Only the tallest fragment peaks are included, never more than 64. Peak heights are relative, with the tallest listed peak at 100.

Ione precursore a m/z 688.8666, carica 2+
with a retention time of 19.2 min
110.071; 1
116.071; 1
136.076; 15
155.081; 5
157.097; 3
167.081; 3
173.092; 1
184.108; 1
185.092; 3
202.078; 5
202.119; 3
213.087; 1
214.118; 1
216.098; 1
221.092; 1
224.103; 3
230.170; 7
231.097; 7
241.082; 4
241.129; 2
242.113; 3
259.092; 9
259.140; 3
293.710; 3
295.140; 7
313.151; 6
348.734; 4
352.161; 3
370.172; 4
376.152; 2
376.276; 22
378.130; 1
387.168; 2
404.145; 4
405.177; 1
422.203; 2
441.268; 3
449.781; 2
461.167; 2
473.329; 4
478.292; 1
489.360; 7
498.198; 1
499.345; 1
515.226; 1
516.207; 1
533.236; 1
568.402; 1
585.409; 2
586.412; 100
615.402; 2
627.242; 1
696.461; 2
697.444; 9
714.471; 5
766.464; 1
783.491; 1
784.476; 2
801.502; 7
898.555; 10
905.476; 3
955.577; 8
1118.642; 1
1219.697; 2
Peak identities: 376.276: y1 +K[+229.1629] | 489.360: y2 +L | 586.412: y3 +P | 714.471: y4 +Q | 801.502: y5 +S | 898.555: y6 +P | 449.781: y6^2 | 955.577: y7 +G | 478.292: y7^2 | 1118.642: y8 +Y | 259.092: b2 +EE | 568.402: y3-H2O | 696.461: y4-H2O | 697.444: y4-NH3 | 783.491: y5-H2O | 784.476: y5-NH3 | 441.268: y6-NH3^2 | 241.082: b2-H2O | 404.145: b3-H2O | 461.167: b4-H2O | 231.097: a2 | 155.081: GP internal | 157.097: PS-CO internal | 167.081: PS-H2O internal | 185.092: PS internal | 216.098: SQ internal | 221.092: YG internal | 224.103: GPS-H2O internal | 242.113: GPS internal | 295.140: PSQ-H2O internal | 313.151: PSQ internal | 370.172: GPSQ internal | 405.177: YGPS internal | 136.076: imm Y | 230.170: cleaved tag
Rank 1: EEYGPSQPLK[+229.1629] (prob. 0.99)
Modifications: a TMT 6/10/11-plex tag on K10
Theoretical neutral mass: 1375.7186 Da
Mass error: +0.0 ppm
Bond coverage: 8 of 9
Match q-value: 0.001
Measured neutral mass: 1375.719 Da

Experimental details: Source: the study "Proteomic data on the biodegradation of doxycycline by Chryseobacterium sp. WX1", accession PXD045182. Sample: Chryseobacterium sp. P567. The sample: strain: WX1; material: cells; time: 24 h; medium: doxycycline degradation medium. The digest was prepared with trypsin. The instrument was Orbitrap Exploris 480, and the fragmentation method was HCD.